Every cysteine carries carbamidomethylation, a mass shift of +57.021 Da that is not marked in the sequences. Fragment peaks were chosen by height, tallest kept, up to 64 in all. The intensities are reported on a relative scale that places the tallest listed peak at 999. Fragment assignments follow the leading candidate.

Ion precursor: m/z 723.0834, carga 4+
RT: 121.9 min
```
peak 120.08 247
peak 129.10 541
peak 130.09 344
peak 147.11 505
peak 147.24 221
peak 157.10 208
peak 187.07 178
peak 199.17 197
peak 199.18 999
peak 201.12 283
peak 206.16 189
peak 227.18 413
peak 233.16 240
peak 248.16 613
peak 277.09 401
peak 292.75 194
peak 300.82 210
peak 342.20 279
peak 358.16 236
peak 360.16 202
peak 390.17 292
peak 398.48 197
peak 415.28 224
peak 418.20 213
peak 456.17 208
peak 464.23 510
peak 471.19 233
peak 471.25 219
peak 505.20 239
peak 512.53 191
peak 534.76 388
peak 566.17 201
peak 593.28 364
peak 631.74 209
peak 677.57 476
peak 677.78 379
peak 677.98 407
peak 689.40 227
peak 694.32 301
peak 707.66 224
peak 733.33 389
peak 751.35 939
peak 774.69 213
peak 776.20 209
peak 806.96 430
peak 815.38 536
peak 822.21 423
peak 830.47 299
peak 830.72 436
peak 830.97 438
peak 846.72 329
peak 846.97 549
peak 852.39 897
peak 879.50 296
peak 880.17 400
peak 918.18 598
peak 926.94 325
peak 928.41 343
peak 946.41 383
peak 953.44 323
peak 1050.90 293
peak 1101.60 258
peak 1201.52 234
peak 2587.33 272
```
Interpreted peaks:
- 147.11: y1
- 248.16: y2
- 464.23: y4
- 593.28: y5
- 694.32: y6
- 751.35: y7
- 852.39: y8
- 953.44: y9
- 227.18: b2
- 342.20: b3
- 471.25: b4
- 815.38: b7
- 946.41: b8
- 129.10: y1-H2O
- 130.09: y1-NH3
- 733.33: y7-H2O
- 1201.52: y21-NH3^2
- 928.41: b8-H2O
- 199.18: a2
- 360.16: int. DML
- 505.20: int. LEDM[Oxidation]
Candidate peptides:
#1 LIDETQDMLLEMLEDM[Oxidation]TTGTESETK, 45%
#2 LIDETQDMLLEM[Oxidation]LEDMTTGTESETK, 40%

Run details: The proteins were cleaved with trypsin. Peptides were fragmented with HCD and the spectra were recorded on Orbitrap Exploris 480.